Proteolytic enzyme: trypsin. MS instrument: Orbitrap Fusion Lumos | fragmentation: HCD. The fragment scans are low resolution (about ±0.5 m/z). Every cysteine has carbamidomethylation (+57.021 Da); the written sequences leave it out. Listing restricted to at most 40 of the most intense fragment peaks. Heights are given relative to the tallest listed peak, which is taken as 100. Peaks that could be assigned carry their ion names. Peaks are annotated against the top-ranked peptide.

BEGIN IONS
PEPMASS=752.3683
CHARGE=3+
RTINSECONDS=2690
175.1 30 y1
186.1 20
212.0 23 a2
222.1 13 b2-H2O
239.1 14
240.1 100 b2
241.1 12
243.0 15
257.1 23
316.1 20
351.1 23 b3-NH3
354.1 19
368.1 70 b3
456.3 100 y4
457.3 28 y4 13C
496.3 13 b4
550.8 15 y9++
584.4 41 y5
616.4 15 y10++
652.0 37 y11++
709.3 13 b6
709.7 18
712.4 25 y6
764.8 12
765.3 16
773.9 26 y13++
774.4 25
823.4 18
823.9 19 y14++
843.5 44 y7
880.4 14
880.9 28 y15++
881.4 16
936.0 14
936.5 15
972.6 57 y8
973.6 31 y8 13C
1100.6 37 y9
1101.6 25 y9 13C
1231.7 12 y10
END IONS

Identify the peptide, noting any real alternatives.
(pyro)-QQQQNVEDAMKEMQKPLAR [99%]